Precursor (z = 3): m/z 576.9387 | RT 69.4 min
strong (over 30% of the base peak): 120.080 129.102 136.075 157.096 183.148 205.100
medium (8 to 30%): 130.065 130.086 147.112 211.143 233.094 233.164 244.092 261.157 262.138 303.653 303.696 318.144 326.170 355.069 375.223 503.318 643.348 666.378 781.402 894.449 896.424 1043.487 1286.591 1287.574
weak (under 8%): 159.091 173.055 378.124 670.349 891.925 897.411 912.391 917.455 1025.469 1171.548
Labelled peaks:
120.080: Imm-F
129.102: y_1-H2O
130.086: y_1-NH3
136.075: Imm-Y
147.112: y_1
173.055: int DG
183.148: int PI-CO
205.100: a_2
211.143: int PI
233.094: b_2
244.092: int DGA
262.138: y_2
326.170: int PID
375.223: y_3
378.124: int FDD
503.318: y_4
666.378: y_5
781.402: y_6
896.424: y_7
1025.469: y_8-H2O
1043.487: y_8
1171.548: y_10
1286.591: y_11
Matches:
1) TMPIDGAFDDYKIDK	0.90
Modifications: none; Chemical formula: C77H117N17O26S; Calculated monoisotopic mass: 1727.8076 Da; Backbone bonds with an ion: 11 of 14; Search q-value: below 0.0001; Order taken from the database: T1-M2, P3-I4, G6-A7

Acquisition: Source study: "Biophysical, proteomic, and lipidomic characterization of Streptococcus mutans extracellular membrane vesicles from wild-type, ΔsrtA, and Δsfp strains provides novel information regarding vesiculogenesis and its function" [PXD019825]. The origin of the sample is Streptococcus mutans serotype C. Sample details: material: cytoplasmic membrane; medium: Terleckyj defined medium; genotype: wild type. Proteolytic enzyme: trypsin. Instrument used: Q Exactive HF.